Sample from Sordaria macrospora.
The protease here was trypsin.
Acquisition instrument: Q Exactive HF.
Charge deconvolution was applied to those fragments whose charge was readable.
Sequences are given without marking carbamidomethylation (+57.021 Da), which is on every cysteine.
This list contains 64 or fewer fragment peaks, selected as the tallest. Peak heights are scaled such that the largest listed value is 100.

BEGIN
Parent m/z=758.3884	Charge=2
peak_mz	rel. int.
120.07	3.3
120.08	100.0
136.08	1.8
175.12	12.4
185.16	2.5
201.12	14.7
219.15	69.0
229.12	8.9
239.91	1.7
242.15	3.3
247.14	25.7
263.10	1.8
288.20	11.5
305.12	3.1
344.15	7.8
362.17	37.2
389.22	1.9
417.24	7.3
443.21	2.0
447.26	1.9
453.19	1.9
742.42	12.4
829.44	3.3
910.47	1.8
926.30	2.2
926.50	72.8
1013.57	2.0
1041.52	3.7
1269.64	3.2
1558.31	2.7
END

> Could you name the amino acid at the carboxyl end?
Arginine [R].

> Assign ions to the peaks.
immonium F	120.08
y1	175.12
int(DL-CO)	201.12
a2	219.15
int(DL)	229.12
b2	247.14
y2	288.20
int(DLD)	344.15
b3	362.17
y3	417.24
y6	742.42
y7	829.44
y8	926.50
y9	1041.52
y11	1269.64

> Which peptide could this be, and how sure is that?
1. FVDLDPSPIDEIR [very strong]

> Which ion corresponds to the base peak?
m/z 120.08 is labelled immonium F, which refers to the immonium ion of phenylalanine.

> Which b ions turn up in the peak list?
b2 and b3.

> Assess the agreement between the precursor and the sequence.
With a calculated m/z of 758.3881, the error comes to +0.4 ppm.